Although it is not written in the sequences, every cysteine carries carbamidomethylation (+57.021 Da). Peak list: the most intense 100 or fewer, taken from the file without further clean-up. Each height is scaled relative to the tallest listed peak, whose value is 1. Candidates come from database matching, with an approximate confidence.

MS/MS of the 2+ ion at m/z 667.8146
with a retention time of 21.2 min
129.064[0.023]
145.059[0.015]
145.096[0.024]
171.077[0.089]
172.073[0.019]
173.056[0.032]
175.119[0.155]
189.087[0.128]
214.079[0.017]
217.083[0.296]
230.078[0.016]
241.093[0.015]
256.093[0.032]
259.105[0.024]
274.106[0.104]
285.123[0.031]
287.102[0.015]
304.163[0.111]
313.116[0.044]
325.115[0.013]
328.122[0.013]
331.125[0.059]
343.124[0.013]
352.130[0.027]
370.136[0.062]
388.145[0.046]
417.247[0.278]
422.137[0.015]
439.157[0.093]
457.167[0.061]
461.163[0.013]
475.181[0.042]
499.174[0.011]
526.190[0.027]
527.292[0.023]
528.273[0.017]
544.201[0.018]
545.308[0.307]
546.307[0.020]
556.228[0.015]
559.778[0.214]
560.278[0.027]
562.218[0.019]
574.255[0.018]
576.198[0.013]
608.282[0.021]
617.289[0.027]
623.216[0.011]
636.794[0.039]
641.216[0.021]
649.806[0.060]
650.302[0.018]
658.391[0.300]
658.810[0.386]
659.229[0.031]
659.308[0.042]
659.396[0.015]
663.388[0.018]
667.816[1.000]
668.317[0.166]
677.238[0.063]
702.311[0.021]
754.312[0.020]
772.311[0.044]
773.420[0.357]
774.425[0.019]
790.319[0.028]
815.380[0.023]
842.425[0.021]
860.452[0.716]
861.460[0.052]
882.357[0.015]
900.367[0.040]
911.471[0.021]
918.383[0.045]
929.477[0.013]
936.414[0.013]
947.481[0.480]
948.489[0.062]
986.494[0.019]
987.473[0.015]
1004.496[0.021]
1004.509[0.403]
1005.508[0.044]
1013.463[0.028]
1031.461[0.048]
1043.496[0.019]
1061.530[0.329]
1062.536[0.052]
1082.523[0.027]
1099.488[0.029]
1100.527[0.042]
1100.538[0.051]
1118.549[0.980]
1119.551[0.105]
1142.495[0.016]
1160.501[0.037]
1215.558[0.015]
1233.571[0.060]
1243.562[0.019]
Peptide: TDGGGSSDLQLER
Probability correct: 0.99
Not ruled out: nothing close
Theoretical neutral mass: 1333.6110 Da; Intensity explained: 85%; Bonds covered: 12 of 12; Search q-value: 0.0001
Matched peaks: 172.073 GGG internal, 173.056 DG internal, 175.119 y_1, 189.087 a_2, 217.083 b_2, 230.078 DGG internal, 256.093 b_3-H2O, 259.105 GGGS internal, 274.106 b_3, 287.102 DGGG internal, 304.163 y_2, 313.116 b_4-H2O, 331.125 b_4, 370.136 b_5-H2O, 388.145 b_5, 417.247 y_3, 457.167 b_6-H2O, 475.181 b_6, 527.292 y_4-H2O, 528.273 y_4-NH3, 544.201 b_7-H2O, 545.308 y_4, 546.307 y_4+i, 559.778 y_11²⁺, 560.278 y_11²⁺+i, 562.218 b_7, 608.282 y_12-H2O²⁺, 617.289 y_12²⁺, 658.391 y_5, 658.810 precursor-H2O²⁺, 659.229 b_8-H2O, 659.308 precursor-H2O²⁺+i, 667.816 precursor²⁺, 668.317 precursor²⁺+i, 677.238 b_8, 772.311 b_9-H2O, 773.420 y_6, 774.425 y_6+i, 790.319 b_9, 842.425 y_7-H2O, 860.452 y_7, 861.460 y_7+i, 900.367 b_10-H2O, 918.383 b_10, 929.477 y_8-H2O, 947.481 y_8, 948.489 y_8+i, 986.494 y_9-H2O, 987.473 y_9-NH3, 1004.496 y_9, 1013.463 b_11-H2O, 1031.461 b_11, 1043.496 y_10-H2O, 1061.530 y_10, 1062.536 y_10+i, 1100.538 y_11-H2O, 1118.549 y_11, 1119.551 y_11+i, 1142.495 b_12-H2O, 1160.501 b_12, 1215.558 y_12-H2O, 1233.571 y_12

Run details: This one is from Actinidia chinensis. EVs pelleted by ultracentrifugation (100000 g) from germination medium, lysed in RIPA, S-trap trypsin digestion, RP-HPLC (C18 microflow) on TripleTOF 6600+, data-dependent acquisition (Top 30). Sample details: material: extracellular vesicles from pollen; treatment: germinated pollen; medium: germination medium (10% sucrose, boric acid, calcium nitrate). Protein digestion was performed with trypsin. Acquisition was done on TripleTOF 6600.